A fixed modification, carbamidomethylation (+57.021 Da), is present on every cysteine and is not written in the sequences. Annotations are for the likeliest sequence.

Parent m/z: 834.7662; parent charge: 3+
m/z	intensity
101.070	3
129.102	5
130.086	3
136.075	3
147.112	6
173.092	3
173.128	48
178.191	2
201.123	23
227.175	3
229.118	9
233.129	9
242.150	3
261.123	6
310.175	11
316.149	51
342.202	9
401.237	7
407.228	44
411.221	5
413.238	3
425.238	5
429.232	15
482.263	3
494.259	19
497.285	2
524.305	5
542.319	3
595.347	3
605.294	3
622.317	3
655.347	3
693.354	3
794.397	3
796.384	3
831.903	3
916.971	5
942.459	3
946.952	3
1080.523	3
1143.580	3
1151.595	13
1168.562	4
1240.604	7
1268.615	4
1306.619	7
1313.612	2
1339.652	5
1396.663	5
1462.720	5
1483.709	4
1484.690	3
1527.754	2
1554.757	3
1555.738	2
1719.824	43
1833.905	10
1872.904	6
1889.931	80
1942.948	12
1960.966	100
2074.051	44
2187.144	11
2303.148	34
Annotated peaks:
- y1 +K, 147.112
- y2 +Y, 310.175
- y3 +P, 407.228
- y4 +S, 494.259
- y5 +Q, 622.317
- y6 +A, 693.354
- y7 +T, 794.397
- y10 +TAN, 1080.523
- y11(2+) +E, 605.294
- y12 +P, 1306.619
- y13 +R, 1462.720
- y14(2+) +E, 796.384
- y15(2+) +A, 831.903
- y16 +G, 1719.824
- y18 +GL, 1889.931
- y19 +A, 1960.966
- y20 +L, 2074.051
- y21 +L, 2187.144
- b2 +TV, 201.123
- b3 +D, 316.149
- b4 +L, 429.232
- b5 +L, 542.319
- y1-H2O, 129.102
- y1-NH3, 130.086
- y18-NH3, 1872.904
- y19-H2O, 1942.948
- b4-H2O, 411.221
- b5-H2O, 524.305
- b6-H2O, 595.347
- a2, 173.128
- a4, 401.237
- int(TA), 173.092
- int(LL), 227.175
- int(DL), 229.118
- int(PY-CO), 233.129
- int(LAG), 242.150
- int(PY), 261.123
- int(DLL), 342.202
- int(DLLA), 413.238
- imm Q, 101.070
- imm Y, 136.075
Best candidate: TVDLLAGLGAERPETANTAQSPYK
Assignment confidence: very high
Lower-ranked matches: none close
Elemental formula: C108H176N30O38
Monoisotopic mass: 2501.2762 Da
Matched intensity: 83%
Order not shown by the fragments: T1-V2, G7-L8, T15-N17

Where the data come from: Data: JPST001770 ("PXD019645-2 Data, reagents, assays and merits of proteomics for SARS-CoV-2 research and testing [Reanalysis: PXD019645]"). Peptides were produced with trypsin as the protease. Instrument | Orbitrap Fusion Lumos.